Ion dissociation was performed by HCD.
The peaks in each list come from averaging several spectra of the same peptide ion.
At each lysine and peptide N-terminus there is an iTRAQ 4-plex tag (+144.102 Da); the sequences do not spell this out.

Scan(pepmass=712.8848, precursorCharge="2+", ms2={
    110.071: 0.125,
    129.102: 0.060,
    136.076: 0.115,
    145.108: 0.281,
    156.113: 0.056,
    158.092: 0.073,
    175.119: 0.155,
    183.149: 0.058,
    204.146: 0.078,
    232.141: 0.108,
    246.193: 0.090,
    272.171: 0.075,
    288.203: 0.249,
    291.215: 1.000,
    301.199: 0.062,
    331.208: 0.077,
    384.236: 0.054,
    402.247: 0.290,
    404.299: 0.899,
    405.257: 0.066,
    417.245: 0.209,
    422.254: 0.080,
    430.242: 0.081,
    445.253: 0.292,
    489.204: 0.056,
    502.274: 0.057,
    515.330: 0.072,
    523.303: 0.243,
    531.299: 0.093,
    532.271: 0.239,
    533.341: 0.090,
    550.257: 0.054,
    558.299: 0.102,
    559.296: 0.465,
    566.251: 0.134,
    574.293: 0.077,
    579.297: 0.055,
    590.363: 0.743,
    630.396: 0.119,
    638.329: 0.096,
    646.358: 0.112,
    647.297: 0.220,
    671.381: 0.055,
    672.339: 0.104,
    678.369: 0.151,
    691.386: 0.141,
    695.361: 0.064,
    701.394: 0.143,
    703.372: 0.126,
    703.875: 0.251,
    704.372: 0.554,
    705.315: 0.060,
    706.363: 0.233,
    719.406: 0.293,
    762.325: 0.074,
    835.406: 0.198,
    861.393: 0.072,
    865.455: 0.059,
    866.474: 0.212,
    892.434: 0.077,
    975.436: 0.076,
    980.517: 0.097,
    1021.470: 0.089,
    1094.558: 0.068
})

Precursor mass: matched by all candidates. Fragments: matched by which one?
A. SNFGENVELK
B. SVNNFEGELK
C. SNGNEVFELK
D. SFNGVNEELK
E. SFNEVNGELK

It is B, SVNNFEGELK.

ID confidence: confident, 99%
Peak labels: {"y1": 291.215, "y2": 404.299, "y4": 590.363, "p-NH3^2+": 704.372, "b4": 559.296, "y5": 719.406, "b3": 445.253, "cleaved tag": 145.108, "p-H2O^2+": 703.875, "b5": 706.363, "y6": 866.474, "b6": 835.406, "a5": 678.369, "y5-H2O": 701.394, "b1": 232.141, "y7": 980.517, "a4": 531.299, "y3": 533.341, "b8": 1021.470, "a1": 204.146, "b7": 892.434, "b2": 331.208, "y3-H2O": 515.330, "y8": 1094.558}